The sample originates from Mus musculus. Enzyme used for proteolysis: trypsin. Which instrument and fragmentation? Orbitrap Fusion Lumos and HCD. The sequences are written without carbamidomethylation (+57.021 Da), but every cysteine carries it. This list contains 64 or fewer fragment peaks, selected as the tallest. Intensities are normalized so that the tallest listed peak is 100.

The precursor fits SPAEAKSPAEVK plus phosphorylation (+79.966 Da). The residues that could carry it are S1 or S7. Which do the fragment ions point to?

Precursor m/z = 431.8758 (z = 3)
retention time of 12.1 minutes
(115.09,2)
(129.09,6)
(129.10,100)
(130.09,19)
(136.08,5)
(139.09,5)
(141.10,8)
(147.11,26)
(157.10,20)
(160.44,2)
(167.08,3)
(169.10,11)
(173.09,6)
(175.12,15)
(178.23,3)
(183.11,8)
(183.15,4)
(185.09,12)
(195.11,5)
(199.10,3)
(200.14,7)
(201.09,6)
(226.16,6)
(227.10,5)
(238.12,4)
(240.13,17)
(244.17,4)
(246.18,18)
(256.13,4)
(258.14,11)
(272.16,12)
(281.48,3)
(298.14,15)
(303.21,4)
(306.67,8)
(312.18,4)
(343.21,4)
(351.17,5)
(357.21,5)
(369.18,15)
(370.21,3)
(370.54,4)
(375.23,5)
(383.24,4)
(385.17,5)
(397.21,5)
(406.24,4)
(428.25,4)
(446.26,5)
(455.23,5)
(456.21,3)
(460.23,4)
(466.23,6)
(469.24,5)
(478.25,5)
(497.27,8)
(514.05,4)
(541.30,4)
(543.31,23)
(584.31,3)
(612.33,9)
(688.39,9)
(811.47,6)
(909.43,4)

Fits S7, not S1: b_2 at 185.09, b_4 at 385.17 and y_8²⁺ at 455.23. It is on S7, making the peptide SPAEAKS[Phospho]PAEVK.

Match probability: 99%
Assigned peaks: 129.10 y_1-H2O, 130.09 y_1-NH3, 147.11 y_1, 157.10 a_2, 167.08 b_2-H2O, 185.09 b_2, 238.12 b_3-H2O, 246.18 y_2, 256.13 b_3, 272.16 y_5²⁺, 298.14 internal PAE, 306.67 y_6-H3PO4²⁺, 357.21 y_3-H2O, 369.18 internal PAEA, 375.23 y_3, 385.17 b_4, 397.21 internal PAEV, 406.24 y_8-H3PO4²⁺, 428.25 y_4-H2O, 446.26 y_4, 455.23 y_8²⁺, 456.21 b_5, 497.27 internal PAEAK, 543.31 y_5, 584.31 b_6, 612.33 y_6-H3PO4, 811.47 y_8-H3PO4, 909.43 y_8